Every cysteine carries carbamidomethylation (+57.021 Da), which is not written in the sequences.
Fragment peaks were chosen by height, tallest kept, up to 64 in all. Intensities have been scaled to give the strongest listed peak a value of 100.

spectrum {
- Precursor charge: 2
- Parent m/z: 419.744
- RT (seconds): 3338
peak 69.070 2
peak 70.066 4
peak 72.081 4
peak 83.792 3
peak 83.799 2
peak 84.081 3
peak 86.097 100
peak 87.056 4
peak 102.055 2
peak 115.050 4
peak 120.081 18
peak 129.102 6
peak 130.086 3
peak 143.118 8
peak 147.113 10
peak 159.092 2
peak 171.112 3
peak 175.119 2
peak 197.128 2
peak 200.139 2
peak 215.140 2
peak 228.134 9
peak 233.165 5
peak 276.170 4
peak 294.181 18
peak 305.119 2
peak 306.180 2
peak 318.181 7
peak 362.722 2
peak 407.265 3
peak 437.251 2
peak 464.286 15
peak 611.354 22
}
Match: GGLFGIFK
Chance of being right: 50%
Other possibilities: GGIFGIFK (prob. 50%)
I/L variants: identical fragment masses.
Neutral mass: 837.473 Da
Peak labels, taking the likeliest candidate: 86.097 -> imm(L/I) | 611.354 -> y5+ | 294.181 -> y2+ | 120.081 -> imm(F) | 464.286 -> y4+ | 147.113 -> y1+ | 228.134 -> b3+ | 143.118 -> int(GL-CO) | 318.181 -> int(GLF) | 129.102 -> y1-H2O+ | 87.056 -> a2+ | 115.050 -> b2+ | 276.170 -> y2-H2O+ | 84.081 -> imm(K-NH3) | 130.086 -> y1-NH3+ | 407.265 -> y3+ | 171.112 -> int(GL) | 200.139 -> a3+ | 306.180 -> y5++ | 362.722 -> y6++

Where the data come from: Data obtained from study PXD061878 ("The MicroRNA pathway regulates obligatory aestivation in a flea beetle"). The biological material was derived from Psylliodes chrysocephalus. Experimental condition: material: whole body, adult females (pool of 4). The protein sample was treated with trypsin for digestion. Tandem mass spectra were obtained on Q Exactive by means of HCD fragmentation.